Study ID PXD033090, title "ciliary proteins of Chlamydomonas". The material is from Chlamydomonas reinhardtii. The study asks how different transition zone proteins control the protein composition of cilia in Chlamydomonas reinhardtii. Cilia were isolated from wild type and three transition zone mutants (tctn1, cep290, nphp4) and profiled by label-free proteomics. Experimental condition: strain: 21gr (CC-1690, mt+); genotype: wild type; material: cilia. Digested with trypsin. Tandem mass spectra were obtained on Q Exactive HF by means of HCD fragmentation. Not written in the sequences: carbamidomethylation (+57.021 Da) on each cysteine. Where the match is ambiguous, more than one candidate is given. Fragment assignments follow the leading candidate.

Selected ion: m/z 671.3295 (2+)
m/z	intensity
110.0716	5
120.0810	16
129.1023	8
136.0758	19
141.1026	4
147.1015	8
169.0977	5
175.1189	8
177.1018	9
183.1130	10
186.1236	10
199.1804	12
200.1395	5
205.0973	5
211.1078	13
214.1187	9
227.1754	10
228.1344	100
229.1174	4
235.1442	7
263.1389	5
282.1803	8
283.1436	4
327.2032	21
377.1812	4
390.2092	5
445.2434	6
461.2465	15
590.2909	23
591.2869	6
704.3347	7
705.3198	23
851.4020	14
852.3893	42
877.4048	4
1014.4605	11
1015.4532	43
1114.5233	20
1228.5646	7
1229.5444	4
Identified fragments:
b2: 228.1344
y9: 1015.4532
y8: 852.3893
y7: 705.3198
y6: 590.2909
b3: 327.2032
y10: 1114.5233
immonium Y: 136.0758
immonium F: 120.0810
y5: 461.2465
b2-NH3: 211.1078
internal NV-CO: 186.1236
internal NV: 214.1187
y1: 175.1189
internal VY-CO: 235.1442
y11: 1228.5646
a2: 200.1395
y4: 390.2092
internal VY: 263.1389
internal NVY: 377.1812
ID: INVYFN[Deamidated]EATGGR
Confidence: 0.98
Could also be: none close
Calculated mass: 1340.6361 Da | Matched intensity: 73% | Cleavages seen: 9 of 11 | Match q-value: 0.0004 | Source protein: Tubulin beta-1/beta-2 chain (TUBB1, P04690) | Position in protein: 47-58 | Order not shown by the fragments: T9-G11